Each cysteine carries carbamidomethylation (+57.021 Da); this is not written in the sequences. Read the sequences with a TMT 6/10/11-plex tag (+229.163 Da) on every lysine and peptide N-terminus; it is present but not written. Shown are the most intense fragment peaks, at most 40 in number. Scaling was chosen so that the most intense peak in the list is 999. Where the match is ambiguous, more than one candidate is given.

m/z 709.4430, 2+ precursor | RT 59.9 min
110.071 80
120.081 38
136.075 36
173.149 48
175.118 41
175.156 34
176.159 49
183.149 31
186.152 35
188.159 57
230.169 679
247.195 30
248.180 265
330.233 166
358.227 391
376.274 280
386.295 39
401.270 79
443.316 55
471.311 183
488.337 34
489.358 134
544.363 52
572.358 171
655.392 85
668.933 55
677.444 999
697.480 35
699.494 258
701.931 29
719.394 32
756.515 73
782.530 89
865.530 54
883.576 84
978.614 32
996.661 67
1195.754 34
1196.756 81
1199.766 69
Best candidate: QLTM[Oxidation]PILK
Confidence: 0.99
Other contenders: -
Chemical formula: C59[13C]8H118N12[15N]2O16S
Monoisotopic mass: 1416.8780 Da
Precursor error: -4.6 ppm
Intensity explained: 75%
Cleavages seen: 6 of 7
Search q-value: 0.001
Measured neutral mass: 1416.871 Da
Order not fixed by the main ion series: P5-I6
Ions assigned: 230.169 (cleaved tag); 330.233 (a1); 358.227 (b1); 376.274 (y1); 443.316 (a2); 471.311 (b2); 489.358 (y2); 544.363 (a3); 572.358 (b3); 655.392 (b4-CH4SO); 677.444 (precursor-CH4SO 2+); 699.494 (y4); 719.394 (b4); 782.530 (y5-CH4SO); 865.530 (b6-CH4SO); 883.576 (y6-CH4SO); 978.614 (b7-CH4SO); 996.661 (y7-CH4SO)

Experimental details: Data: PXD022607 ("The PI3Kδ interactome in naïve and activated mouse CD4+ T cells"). Material from Mus musculus was analysed. The sample: material: CD4+ T cell blasts; extract: streptavidin affinity purification; mixed: p110δ-AviTag vs control pull-down, unstimulated vs TCR-stimulated. Protease used: trypsin. The peptide ions were fragmented by HCD; the mass spectrometer was Q Exactive Plus.